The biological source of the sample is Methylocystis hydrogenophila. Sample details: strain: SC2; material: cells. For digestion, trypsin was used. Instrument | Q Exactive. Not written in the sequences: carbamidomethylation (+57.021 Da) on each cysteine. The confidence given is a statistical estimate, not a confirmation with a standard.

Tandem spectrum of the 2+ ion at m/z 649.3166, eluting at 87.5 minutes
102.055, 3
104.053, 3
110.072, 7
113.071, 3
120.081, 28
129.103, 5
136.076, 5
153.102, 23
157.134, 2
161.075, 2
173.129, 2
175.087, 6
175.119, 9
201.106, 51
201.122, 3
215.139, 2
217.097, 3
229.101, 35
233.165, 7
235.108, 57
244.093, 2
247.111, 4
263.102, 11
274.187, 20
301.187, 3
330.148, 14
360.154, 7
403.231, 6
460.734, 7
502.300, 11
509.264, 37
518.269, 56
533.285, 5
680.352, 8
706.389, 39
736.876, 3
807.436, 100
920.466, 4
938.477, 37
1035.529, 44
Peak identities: y1 +R at 175.119; y2 +V at 274.187; y3 +E at 403.231; y4 +V at 502.300; y6 +GF at 706.389; y7 +T at 807.436; y8 +M at 938.477; y9 +P at 1035.529; y9++ at 518.269; b2 +DF at 263.102; b3 +P at 360.154; y8-H2O at 920.466; y8-H2O++ at 460.734; y9-H2O++ at 509.264; a2 at 235.108; PM-CO internal at 201.106; PM internal at 229.101; PMT internal at 330.148; imm(E) at 102.055; imm(M) at 104.053; imm(F) at 120.081
Proposed sequence: DFPMTGFVEVR, 0.99
Modifications: none; Matched intensity: 86%; Bond coverage: 8 of 10; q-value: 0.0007; Precursor neutral mass: 1296.619 Da; Residues whose order the peaks leave open: D1-F2, G6-F7